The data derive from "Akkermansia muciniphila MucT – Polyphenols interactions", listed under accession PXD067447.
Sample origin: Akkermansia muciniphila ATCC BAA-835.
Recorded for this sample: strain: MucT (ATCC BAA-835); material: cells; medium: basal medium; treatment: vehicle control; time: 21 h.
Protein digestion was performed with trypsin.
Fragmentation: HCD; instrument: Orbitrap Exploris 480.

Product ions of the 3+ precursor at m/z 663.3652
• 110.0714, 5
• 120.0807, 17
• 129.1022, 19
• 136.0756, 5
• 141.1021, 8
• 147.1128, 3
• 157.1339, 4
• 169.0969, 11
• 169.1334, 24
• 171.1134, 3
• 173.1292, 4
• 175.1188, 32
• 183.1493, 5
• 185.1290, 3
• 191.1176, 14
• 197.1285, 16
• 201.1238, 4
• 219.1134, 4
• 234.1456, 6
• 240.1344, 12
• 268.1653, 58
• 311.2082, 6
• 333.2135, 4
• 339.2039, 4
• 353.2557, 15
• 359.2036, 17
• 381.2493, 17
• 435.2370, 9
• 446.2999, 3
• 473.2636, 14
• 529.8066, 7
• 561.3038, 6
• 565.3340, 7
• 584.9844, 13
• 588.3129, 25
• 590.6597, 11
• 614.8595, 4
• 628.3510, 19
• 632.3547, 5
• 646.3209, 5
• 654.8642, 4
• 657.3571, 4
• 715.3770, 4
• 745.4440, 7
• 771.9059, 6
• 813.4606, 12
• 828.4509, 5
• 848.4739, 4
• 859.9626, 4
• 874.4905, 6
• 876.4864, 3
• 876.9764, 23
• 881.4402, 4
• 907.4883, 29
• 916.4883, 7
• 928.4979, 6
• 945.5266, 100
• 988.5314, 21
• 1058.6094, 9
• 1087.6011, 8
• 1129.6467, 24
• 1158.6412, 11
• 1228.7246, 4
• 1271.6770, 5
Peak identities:
175.1188,y1
907.4883,b16 2+
588.3129,y10 2+
876.9764,y15-NH3 2+
359.2036,y6 2+
120.0807,imm F
191.1176,a2
813.4606,b7
590.6597,y15 3+
561.3038,y5
771.9059,y13-NH3 2+
1271.6770,b11
828.4509,y14-NH3 2+
219.1134,b2
657.3571,p-H2O 3+
876.4864,y15-H2O 2+
Top candidate: AFPILRDLMVDRSALDR
Match confidence: strong
Mods: none | Formula: C87H146N26O25S | Matched intensity: 28% | Bonds covered: 5 of 16 | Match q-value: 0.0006 | Protein: 4Fe-4S ferredoxin iron-sulfur binding domain protein (Amuc_0984, B2UQS8) | Organism: Akkermansia muciniphila | Neutral mass: 1987.074 Da